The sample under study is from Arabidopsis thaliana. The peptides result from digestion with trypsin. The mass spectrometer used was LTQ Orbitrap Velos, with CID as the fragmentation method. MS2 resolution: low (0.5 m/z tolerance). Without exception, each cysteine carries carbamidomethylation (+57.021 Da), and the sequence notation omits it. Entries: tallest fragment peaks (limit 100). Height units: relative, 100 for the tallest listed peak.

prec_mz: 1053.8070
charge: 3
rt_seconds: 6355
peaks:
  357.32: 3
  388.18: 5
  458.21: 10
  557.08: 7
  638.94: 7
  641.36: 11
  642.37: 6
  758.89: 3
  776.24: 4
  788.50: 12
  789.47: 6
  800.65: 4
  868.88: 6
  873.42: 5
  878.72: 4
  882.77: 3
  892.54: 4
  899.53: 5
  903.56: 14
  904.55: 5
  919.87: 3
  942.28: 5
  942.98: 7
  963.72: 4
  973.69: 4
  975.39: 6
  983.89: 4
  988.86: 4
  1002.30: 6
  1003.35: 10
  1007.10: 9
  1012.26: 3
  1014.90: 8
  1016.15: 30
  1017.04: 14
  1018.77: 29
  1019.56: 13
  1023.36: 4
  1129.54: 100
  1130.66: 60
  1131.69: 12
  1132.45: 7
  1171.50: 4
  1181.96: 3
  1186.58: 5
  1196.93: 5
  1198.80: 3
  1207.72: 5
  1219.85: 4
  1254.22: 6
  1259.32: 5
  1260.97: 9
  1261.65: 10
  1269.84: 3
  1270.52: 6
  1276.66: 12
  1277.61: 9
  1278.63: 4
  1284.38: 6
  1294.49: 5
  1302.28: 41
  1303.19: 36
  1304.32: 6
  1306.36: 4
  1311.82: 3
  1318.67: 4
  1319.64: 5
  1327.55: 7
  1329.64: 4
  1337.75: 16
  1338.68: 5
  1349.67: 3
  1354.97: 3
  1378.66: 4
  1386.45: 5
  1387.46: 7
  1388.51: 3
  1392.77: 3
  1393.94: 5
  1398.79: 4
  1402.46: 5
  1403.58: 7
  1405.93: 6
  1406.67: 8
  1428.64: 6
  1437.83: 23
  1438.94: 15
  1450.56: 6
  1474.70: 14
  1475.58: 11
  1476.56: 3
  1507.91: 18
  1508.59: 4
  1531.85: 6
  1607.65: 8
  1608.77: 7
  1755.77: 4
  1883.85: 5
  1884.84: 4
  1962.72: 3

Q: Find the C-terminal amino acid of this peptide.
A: K, that is, lysine.

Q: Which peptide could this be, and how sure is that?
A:
- VWAEAPDEKYECEFEM[Oxidation]PEDFGPVGAIK (0.99)

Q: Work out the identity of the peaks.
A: 1129.54 [y11], 1130.66 [y11 isotope], 1302.28 [y22 2+], 1016.15 [b16 2+], 1437.83 [y25 2+], 1337.75 [y23 2+], 903.56 [y9], 788.50 [y8], 1276.66 [y12], 641.36 [y7], 458.21 [a4], 1277.61 [y12 isotope], 1007.10 [b16-H2O 2+], 1607.65 [b13], 1014.90 [y26-H2O 3+], 638.94 [y12 2+], 1608.77 [b13 isotope], 642.37 [y7 isotope], 789.47 [y8 isotope], 904.55 [y9 isotope], 1186.58 [b19 2+], 1883.85 [b15], 388.18 [y4], 1318.67 [b11], 1884.84 [b15 isotope], 357.32 [b3]

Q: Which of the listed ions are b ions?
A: b3, b11, b13, b15, b16 and b19.

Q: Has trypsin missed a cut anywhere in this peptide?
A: No cut occurred after K9, so the count is 1.

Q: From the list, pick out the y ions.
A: y4, y7, y8, y9, y11, y12, y22, y23 and y25.